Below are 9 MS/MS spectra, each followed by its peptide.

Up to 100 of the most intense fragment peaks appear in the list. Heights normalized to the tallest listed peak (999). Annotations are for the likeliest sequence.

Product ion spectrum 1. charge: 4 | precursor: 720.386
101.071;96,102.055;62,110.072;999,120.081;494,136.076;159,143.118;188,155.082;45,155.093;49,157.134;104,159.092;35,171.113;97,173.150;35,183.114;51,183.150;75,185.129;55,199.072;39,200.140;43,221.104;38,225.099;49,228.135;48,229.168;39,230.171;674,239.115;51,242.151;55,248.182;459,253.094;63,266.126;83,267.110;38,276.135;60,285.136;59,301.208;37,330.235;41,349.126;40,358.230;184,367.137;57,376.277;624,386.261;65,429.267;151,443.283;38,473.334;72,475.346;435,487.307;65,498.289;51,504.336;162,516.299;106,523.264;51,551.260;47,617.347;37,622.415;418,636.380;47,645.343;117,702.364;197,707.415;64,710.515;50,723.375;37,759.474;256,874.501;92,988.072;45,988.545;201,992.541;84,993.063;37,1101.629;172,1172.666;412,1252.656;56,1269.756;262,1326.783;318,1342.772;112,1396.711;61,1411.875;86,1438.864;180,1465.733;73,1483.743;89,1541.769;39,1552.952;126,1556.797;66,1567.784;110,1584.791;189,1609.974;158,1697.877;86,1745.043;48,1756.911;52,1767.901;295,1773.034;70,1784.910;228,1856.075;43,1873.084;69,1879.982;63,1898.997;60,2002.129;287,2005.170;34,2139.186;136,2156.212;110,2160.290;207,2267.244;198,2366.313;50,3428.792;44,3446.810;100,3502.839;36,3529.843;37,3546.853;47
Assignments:
y_1: 376.277
y_2: 504.336
b_1: 301.208
b_7: 992.541
b_9: 1252.656
b_11: 1396.711
b_12: 1483.743
b_13: 1584.791
b_14: 1697.877
b_15: 1784.910
y_2-NH3: 487.307
b_12-H2O: 1465.733
b_16-H2O: 1879.982
a_3: 473.334
a_13: 1556.797
a_15: 1756.911
imm. Q: 101.071
imm. F: 120.081
imm. Y: 136.076
cleaved tag: 230.171
Best match: [TMT6plex]-AVTGYRDPYSGSTISLFQAMQK[TMT6plex] 90%
Modifications: a TMT 6/10/11-plex tag on the N-terminus and a TMT 6/10/11-plex tag on K22
Explained intensity: 26%
Observed mass: 2877.515 Da

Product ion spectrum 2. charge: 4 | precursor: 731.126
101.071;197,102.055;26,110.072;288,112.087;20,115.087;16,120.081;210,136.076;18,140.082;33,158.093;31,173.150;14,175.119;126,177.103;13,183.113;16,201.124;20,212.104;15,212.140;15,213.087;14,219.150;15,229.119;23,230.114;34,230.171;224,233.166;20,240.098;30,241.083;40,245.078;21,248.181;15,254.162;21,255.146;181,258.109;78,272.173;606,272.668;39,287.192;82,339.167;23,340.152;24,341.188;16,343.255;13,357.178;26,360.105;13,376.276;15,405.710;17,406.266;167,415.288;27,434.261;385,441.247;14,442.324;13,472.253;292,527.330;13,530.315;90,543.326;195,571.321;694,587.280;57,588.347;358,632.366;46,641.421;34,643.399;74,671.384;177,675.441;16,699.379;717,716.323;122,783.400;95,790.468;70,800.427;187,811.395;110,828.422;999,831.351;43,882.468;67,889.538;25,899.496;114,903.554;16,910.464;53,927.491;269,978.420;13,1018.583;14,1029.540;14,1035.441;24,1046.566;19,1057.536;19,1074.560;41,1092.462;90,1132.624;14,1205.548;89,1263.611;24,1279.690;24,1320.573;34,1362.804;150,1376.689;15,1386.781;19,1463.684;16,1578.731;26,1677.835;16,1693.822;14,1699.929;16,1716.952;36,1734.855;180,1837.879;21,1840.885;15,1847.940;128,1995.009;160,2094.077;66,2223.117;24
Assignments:
y_1: 175.119
y_2: 272.173
y_4: 472.253
y_5: 587.280
y_6: 716.323
y_7: 831.351
y_8: 978.420
y_9: 1035.441
y_10: 1092.462
y_11: 1205.548
y_12: 1320.573
y_13: 1677.835
y_14: 1734.855
y_15: 1847.940
y_16: 1995.009
y_17: 2094.077
y_18: 2223.117
b_1: 287.192
b_2: 434.261
b_3: 571.321
b_4: 699.379
b_5: 828.422
b_6: 927.491
b_7: 1074.560
b_11: 1716.952
y_1-NH3: 158.093
y_2-H2O: 254.162
y_2-NH3: 255.146
b_4-H2O++: 341.188
b_5-NH3: 811.395
b_5-H2O++: 405.710
b_6-NH3: 910.464
b_7-NH3: 1057.536
b_11-NH3: 1699.929
a_2: 406.266
a_3: 543.326
a_4: 671.384
a_5: 800.427
a_6: 899.496
a_7: 1046.566
EV-CO internal: 201.124
EV internal: 229.119
QE-CO internal: 230.114
QE-H2O internal: 240.098
DE internal: 245.078
QE internal: 258.109
QEV-H2O internal: 339.167
QEV internal: 357.178
DED internal: 360.105
GK[TMT6plex] internal: 415.288
GK[TMT6plex]D internal: 530.315
LGK[TMT6plex]D internal: 643.399
FLGK[TMT6plex] internal: 675.441
imm. Q: 101.071
imm. E: 102.055
imm. H: 110.072
imm. R-NH3: 112.087
imm. F: 120.081
cleaved tag: 230.171
Best match: [TMT6plex]-GFHQEVFLGK[TMT6plex]DLGGFDEDAEPR 99%
Modifications: a TMT 6/10/11-plex tag on the N-terminus and a TMT 6/10/11-plex tag on K10
Explained intensity: 85%
Observed mass: 2920.475 Da

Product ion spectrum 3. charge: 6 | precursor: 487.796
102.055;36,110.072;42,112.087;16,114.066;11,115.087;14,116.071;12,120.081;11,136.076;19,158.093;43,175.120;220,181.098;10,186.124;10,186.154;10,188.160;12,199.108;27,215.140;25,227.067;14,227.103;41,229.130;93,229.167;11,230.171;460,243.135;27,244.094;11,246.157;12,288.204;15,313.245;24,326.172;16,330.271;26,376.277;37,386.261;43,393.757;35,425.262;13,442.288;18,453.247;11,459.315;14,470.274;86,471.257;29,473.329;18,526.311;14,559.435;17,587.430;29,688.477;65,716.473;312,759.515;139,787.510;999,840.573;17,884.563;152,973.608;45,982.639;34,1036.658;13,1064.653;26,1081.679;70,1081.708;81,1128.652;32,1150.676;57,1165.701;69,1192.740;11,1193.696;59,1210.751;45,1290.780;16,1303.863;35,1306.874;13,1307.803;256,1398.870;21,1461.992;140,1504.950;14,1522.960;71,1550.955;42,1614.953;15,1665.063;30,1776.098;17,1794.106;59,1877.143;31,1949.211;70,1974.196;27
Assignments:
y_1: 175.120
y_2: 288.204
y_3: 425.262
y_4: 526.311
y_5++: 442.288
y_6: 982.639
y_7: 1081.708
y_8: 1210.751
y_9: 1307.803
y_10: 1665.063
y_11: 1794.106
b_1: 587.430
b_2: 716.473
b_3: 787.510
b_4: 884.563
b_6: 1128.652
b_8: 1614.953
y_1-NH3: 158.093
y_8-H2O: 1192.740
y_9-NH3: 1290.780
y_11-H2O: 1776.098
y_12-CH4SO: 1877.143
y_13-CH4SO: 1974.196
b_6-CH4SO: 1064.653
b_7-CH4SO: 1193.696
b_8-CH4SO: 1550.955
a_1: 559.435
a_2: 688.477
a_3: 759.515
PE-CO internal: 199.108
PE internal: 227.103
PEV internal: 326.172
K[TMT6plex]T internal: 459.315
imm. E: 102.055
imm. H: 110.072
imm. R-NH3: 112.087
cleaved tag: 230.171
Best match: [TMT6plex]-K[TMT6plex]EAPPM[Oxidation]EK[TMT6plex]PEVVK[TMT6plex]THLR 99%
Modifications: a TMT 6/10/11-plex tag on the N-terminus, a TMT 6/10/11-plex tag on K1, oxidation on M6, a TMT 6/10/11-plex tag on K8 and a TMT 6/10/11-plex tag on K13
Explained intensity: 74%
Observed mass: 2920.732 Da

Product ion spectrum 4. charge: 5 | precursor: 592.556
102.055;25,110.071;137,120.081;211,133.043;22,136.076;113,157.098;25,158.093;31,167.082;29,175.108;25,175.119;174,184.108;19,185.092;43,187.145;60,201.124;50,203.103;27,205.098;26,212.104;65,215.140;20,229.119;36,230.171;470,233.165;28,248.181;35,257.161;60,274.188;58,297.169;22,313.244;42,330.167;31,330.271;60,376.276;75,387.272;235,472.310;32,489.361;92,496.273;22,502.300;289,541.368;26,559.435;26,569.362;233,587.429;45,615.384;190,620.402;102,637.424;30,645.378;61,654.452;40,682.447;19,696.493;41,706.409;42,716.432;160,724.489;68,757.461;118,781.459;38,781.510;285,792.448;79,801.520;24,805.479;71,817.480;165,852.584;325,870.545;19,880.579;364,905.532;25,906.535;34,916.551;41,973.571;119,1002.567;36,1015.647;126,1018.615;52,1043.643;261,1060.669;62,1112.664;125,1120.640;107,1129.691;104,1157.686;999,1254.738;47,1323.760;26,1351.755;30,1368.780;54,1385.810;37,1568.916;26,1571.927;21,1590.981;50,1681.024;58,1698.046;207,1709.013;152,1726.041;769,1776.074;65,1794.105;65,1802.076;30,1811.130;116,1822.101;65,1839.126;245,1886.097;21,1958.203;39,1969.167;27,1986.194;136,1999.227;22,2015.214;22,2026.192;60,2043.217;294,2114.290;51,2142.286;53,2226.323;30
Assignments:
y_1: 175.119
y_2: 274.188
y_3: 387.272
y_4: 502.300
y_5: 615.384
y_6: 716.432
y_7: 817.480
y_8: 916.551
y_9: 973.571
y_10: 1120.640
y_12: 1590.981
y_14: 1802.076
b_1: 587.429
b_2: 724.489
b_3: 781.510
b_4: 880.579
b_5: 1043.643
b_6: 1157.686
b_7: 1254.738
b_8: 1368.780
b_9: 1726.041
b_10: 1839.126
b_11: 1986.194
b_12: 2043.217
b_13: 2142.286
y_1-NH3: 158.093
y_2-NH3: 257.161
b_8-NH3: 1351.755
b_9-NH3: 1709.013
b_10-NH3: 1822.101
b_11-NH3: 1969.167
b_12-NH3: 2026.192
b_14-NH3: 2226.323
a_1: 559.435
a_2: 696.493
a_4: 852.584
a_5: 1015.647
a_6: 1129.691
a_9: 1698.046
a_10: 1811.130
a_11: 1958.203
a_12: 2015.214
a_13: 2114.290
GV internal: 157.098
TT-CO internal: 175.108
NP-CO internal: 184.108
TT-H2O internal: 185.092
TL-CO internal: 187.145
VT internal: 201.124
TT internal: 203.103
FG internal: 205.098
NP internal: 212.104
TL internal: 215.140
LD internal: 229.119
TLD internal: 330.167
NK[TMT6plex] internal: 472.310
PNK[TMT6plex] internal: 569.362
PNK[TMT6plex]I internal: 682.447
imm. H: 110.071
imm. F: 120.081
imm. Y: 136.076
cleaved tag: 230.171
Best match: [TMT6plex]-K[TMT6plex]HGVYNPNK[TMT6plex]IFGVTTLDIVR 99%
Modifications: a TMT 6/10/11-plex tag on the N-terminus, a TMT 6/10/11-plex tag on K1 and a TMT 6/10/11-plex tag on K9
Explained intensity: 83%
Observed mass: 2957.744 Da

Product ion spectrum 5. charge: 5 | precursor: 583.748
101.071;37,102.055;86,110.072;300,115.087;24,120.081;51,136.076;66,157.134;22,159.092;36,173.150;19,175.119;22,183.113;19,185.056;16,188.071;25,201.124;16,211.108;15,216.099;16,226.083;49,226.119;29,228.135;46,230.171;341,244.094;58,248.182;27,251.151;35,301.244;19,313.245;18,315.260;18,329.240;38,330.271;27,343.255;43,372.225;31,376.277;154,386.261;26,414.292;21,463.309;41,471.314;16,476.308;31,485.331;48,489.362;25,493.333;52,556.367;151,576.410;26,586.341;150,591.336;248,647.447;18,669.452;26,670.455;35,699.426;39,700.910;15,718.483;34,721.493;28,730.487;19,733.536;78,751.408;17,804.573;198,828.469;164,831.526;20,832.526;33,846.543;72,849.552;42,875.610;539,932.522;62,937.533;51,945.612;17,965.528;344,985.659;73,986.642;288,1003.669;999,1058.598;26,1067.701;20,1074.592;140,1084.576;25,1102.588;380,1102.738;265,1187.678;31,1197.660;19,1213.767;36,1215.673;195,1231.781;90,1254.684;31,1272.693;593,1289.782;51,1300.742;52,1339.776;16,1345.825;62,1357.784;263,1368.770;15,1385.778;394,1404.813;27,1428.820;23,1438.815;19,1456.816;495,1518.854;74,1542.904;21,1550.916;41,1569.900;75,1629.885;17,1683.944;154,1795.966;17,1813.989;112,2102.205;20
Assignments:
y_1: 376.277
y_2: 733.536
y_3: 804.573
y_4: 875.610
y_5: 1003.669
y_6: 1102.738
y_7: 1231.781
y_8: 1345.825
b_1: 343.255
b_2: 471.314
b_3: 586.341
b_4: 699.426
b_5: 828.469
b_6: 965.528
b_7: 1102.588
b_8: 1215.673
b_9: 1272.693
b_10: 1385.778
b_11: 1456.816
b_12: 1569.900
b_13: 1683.944
y_5-NH3: 986.642
y_7-H2O: 1213.767
b_7-H2O: 1084.576
b_8-H2O: 1197.660
b_9-H2O: 1254.684
b_11-H2O: 1438.815
b_14-NH3: 1795.966
a_1: 315.260
a_6: 937.533
a_7: 1074.592
a_8: 1187.678
a_10: 1357.784
a_11: 1428.820
QD-CO internal: 216.099
LN internal: 228.135
QD internal: 244.094
HL internal: 251.151
imm. Q: 101.071
imm. E: 102.055
imm. H: 110.072
cleaved tag: 230.171
Best match: [TMT6plex]-IQDLEHHLGLALNEVQAAK[TMT6plex]K[TMT6plex] 99%
Modifications: a TMT 6/10/11-plex tag on the N-terminus, a TMT 6/10/11-plex tag on K19 and a TMT 6/10/11-plex tag on K20
Explained intensity: 77%
Observed mass: 2913.704 Da

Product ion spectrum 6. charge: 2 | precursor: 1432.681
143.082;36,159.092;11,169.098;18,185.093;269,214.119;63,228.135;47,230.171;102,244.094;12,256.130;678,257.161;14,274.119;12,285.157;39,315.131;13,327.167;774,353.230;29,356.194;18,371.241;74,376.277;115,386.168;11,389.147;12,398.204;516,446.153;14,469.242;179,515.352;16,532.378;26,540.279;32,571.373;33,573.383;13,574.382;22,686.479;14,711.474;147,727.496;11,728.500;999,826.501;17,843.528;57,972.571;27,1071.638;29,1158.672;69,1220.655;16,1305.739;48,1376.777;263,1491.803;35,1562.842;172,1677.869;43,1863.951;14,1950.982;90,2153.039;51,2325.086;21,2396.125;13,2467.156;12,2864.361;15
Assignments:
y_1: 376.277
y_2: 532.378
y_4: 728.500
y_5: 843.528
y_6: 972.571
y_7: 1071.638
y_8: 1158.672
y_9: 1305.739
y_10: 1376.777
y_11: 1491.803
y_12: 1562.842
y_13: 1677.869
y_14: 1863.951
y_15: 1950.982
y_17: 2153.039
y_19: 2325.086
y_20: 2396.125
y_21: 2467.156
b_2: 185.093
b_3: 256.130
b_4: 327.167
b_5: 398.204
b_6: 469.242
b_7: 540.279
y_2-NH3: 515.352
y_4-NH3: 711.474
y_5-NH3: 826.501
a_3: 228.135
precursor: 2864.361
AA internal: 143.082
AAA internal: 214.119
AGD internal: 244.094
SW internal: 274.119
AAAA internal: 285.157
AAGD internal: 315.131
PVR internal: 353.230
DSW internal: 389.147
imm. W: 159.092
cleaved tag: 230.171
Best match: [Acetyl]-AAAAAAAGDSDSWDADAFSVEDPVRK[TMT6plex] 99%
Modifications: acetylation on the N-terminus and a TMT 6/10/11-plex tag on K26
Explained intensity: 95%
Observed mass: 2863.347 Da

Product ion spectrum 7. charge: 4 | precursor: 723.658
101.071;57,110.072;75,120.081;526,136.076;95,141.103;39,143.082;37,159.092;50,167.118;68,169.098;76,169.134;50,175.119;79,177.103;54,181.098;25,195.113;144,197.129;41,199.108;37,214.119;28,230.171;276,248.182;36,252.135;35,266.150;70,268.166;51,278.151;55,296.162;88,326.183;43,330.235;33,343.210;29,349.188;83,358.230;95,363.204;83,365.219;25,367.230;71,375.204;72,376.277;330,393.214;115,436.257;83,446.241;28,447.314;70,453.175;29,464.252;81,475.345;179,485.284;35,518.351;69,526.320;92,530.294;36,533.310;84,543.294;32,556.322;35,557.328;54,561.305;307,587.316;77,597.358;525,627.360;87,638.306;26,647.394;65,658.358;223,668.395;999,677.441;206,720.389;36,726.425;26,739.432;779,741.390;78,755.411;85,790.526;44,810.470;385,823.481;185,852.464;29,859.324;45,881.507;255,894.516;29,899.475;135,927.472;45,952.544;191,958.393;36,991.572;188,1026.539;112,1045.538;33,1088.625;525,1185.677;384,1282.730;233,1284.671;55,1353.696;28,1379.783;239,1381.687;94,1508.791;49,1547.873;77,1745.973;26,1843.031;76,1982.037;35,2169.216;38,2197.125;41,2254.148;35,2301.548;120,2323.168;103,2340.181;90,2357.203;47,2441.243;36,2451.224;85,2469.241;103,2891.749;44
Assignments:
y_1: 175.119
y_3: 343.210
y_5: 485.284
y_6: 556.322
y_7: 627.360
y_8: 726.425
y_9: 823.481
y_10: 894.516
y_11: 991.572
y_12: 1088.625
y_13: 1185.677
y_14: 1282.730
y_15: 1379.783
y_17: 1547.873
y_19: 1745.973
y_20: 1843.031
b_2: 358.230
b_4: 526.320
b_5: 597.358
b_6: 668.395
b_7: 739.432
b_8: 810.470
b_9: 881.507
b_10: 952.544
y_3-NH3: 326.183
a_2: 330.235
AP-CO internal: 141.103
AA internal: 143.082
PP-CO internal: 167.118
AP internal: 169.098
PV-CO internal: 169.134
PT-H2O internal: 181.098
PP internal: 195.113
PV internal: 197.129
PT internal: 199.108
AAA internal: 214.119
APP internal: 266.150
APV internal: 268.166
PPT-H2O internal: 278.151
PPT internal: 296.162
APPP internal: 363.204
PAPV internal: 365.219
PPPT internal: 393.214
PAPVA internal: 436.257
PPTPA internal: 464.252
PPAPVA internal: 533.310
PPPTPA internal: 561.305
cleaved tag: 230.171
Best match: [TMT6plex]-GAPAAAAAAAPPPTPAPPPPPAPVAAAAPAR 99%
Modifications: a TMT 6/10/11-plex tag on the N-terminus
Explained intensity: 64%
Observed mass: 2890.603 Da

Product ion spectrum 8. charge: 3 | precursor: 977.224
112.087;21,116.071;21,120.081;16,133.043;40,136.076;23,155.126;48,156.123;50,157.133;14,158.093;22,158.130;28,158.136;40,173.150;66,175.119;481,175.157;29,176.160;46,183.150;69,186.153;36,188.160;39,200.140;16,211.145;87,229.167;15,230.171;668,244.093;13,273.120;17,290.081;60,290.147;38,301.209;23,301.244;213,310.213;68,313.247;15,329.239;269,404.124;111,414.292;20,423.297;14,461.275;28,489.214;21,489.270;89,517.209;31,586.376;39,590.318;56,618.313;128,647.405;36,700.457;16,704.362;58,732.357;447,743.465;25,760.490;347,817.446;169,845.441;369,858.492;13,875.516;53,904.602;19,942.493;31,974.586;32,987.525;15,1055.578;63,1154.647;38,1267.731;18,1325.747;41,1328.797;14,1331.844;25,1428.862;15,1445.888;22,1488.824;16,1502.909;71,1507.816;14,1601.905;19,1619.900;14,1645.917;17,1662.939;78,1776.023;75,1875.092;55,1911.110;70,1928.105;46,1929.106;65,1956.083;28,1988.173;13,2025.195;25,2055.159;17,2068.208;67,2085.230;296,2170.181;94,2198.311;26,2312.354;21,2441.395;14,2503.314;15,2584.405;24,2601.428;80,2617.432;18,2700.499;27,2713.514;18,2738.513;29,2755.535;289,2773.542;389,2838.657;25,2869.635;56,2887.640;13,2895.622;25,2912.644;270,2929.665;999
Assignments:
y_1: 175.119
y_2: 290.147
y_3: 647.405
y_4: 760.490
y_5: 875.516
y_6: 974.586
y_7: 1331.844
y_8: 1445.888
y_9: 1502.909
y_10: 1662.939
y_11: 1776.023
y_12: 1875.092
y_13: 1988.173
y_14: 2085.230
y_15: 2198.311
y_16: 2312.354
y_17: 2441.395
y_18: 2601.428
b_1: 329.239
b_2: 489.270
b_3: 618.313
b_4: 732.357
b_5: 845.441
b_6: 942.493
b_7: 1055.578
b_8: 1154.647
b_9: 1267.731
b_13: 1956.083
b_14: 2055.159
b_15: 2170.181
b_18: 2755.535
y_1-NH3: 158.093
y_2-NH3: 273.120
y_4-NH3: 743.465
y_5-NH3: 858.492
y_8-NH3: 1428.862
y_10-NH3: 1645.917
y_14-NH3: 2068.208
y_18-NH3: 2584.405
b_18-NH3: 2738.513
a_1: 301.244
a_2: 461.275
a_3: 590.318
a_4: 704.362
a_5: 817.446
precursor: 2929.665
IP-CO internal: 183.150
IP internal: 211.145
EN internal: 244.093
C[Carbamidomethyl]E internal: 290.081
PIV internal: 310.213
C[Carbamidomethyl]EN internal: 404.124
IPIV internal: 423.297
C[Carbamidomethyl]ENI internal: 517.209
DIK[TMT6plex] internal: 586.376
imm. R-NH3: 112.087
imm. C(cam): 133.043
cleaved tag: 230.171
Best match: [TMT6plex]-VC[Carbamidomethyl]ENIPIVLC[Carbamidomethyl]GNK[TMT6plex]VDIK[TMT6plex]DR 99%
Modifications: a TMT 6/10/11-plex tag on the N-terminus, carbamidomethylation on C2, carbamidomethylation on C10, a TMT 6/10/11-plex tag on K13 and a TMT 6/10/11-plex tag on K17
Explained intensity: 79%
Observed mass: 2928.650 Da

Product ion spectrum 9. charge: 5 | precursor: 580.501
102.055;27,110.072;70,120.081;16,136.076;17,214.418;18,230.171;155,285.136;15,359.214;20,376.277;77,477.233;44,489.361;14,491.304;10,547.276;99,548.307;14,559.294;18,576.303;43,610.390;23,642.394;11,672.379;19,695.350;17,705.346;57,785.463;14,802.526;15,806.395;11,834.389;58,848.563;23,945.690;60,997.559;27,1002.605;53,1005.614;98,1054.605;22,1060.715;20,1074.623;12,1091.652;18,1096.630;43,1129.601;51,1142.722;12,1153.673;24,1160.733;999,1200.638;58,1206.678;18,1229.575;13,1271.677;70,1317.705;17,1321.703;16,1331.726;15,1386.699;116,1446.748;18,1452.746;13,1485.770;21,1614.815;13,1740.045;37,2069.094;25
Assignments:
y_1: 376.277
y_2: 491.304
y_3: 848.563
y_5: 1091.652
y_6: 1206.678
y_7: 1321.703
y_8: 1452.746
b_3: 547.276
b_7: 1317.705
b_8: 1446.748
y_5-NH3: 1074.623
imm. E: 102.055
imm. H: 110.072
imm. F: 120.081
cleaved tag: 230.171
Best match: [TMT6plex]-MADFHK[TMT6plex]EEMDDQDK[TMT6plex]DK[TMT6plex] 90%
Modifications: a TMT 6/10/11-plex tag on the N-terminus, a TMT 6/10/11-plex tag on K6, a TMT 6/10/11-plex tag on K14 and a TMT 6/10/11-plex tag on K16
Explained intensity: 21%
Observed mass: 2897.469 Da

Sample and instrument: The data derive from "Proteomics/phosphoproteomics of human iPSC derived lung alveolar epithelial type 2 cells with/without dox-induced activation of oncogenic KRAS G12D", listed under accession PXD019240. Origin (species): Homo sapiens. The digestion used trypsin. Measurements were performed with Q Exactive HF-X as the instrument. Peaks come from MaxQuant's processed lists, in which most multiply charged fragments are given as 1+.